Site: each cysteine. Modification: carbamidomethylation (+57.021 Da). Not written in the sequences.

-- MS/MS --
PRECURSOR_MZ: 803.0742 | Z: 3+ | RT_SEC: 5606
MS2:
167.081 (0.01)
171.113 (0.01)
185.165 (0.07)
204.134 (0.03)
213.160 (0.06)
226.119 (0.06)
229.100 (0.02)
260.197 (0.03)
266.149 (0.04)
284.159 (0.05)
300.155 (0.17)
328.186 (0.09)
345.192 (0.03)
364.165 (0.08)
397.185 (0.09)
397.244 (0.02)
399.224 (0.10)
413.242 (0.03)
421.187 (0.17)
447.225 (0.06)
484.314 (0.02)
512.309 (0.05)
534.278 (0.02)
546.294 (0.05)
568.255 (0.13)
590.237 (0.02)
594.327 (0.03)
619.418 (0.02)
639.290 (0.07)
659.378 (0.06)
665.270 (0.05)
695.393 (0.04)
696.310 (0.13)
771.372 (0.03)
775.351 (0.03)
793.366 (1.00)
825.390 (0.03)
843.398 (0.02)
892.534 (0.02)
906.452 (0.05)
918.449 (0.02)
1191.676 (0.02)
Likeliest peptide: VLDALFPSVLGGTCAIPGAFGCGK (99%)
Molecular formula: C108H171N27O31S2
Explained intensity: 86%
Bond coverage: 13 of 23
Precursor neutral mass: 2406.201 Da
Order not fixed by the main ion series: V1-L2, P7-A15, G23-K24
Labelled peaks:
171.113  internal LG
185.165  a2
204.134  y2
213.160  b2
226.119  internal PGA
266.149  internal PSV-H2O
284.159  internal PSV
300.155  internal LDA
328.186  b3
364.165  y3
397.185  y8^2
397.244  internal PSVL
399.224  b4
413.242  internal LDAL
421.187  y4
447.225  internal DALF
484.314  a5
512.309  b5
568.255  y5
590.237  internal PGAFGC
639.290  y6
659.378  b6
696.310  y7
793.366  y8
906.452  y9

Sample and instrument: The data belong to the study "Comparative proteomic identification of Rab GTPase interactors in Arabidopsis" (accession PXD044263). The sample derives from Arabidopsis thaliana. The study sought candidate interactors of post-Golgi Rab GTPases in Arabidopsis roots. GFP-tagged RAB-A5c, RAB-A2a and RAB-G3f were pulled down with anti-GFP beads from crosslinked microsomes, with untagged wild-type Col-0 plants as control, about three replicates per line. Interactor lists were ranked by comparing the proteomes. Sample details: strain: Col-0; material: roots; treatment: naphthyl acetic acid; dose: 5 µM; time: 3 days after treatment (17 days growth); medium: 0.3x Murashige and Skoog, 1% sucrose, liquid; extract: anti-GFP co-immunoprecipitation of crosslinked microsomes. Digestion enzyme: trypsin. Instrument | Q Exactive.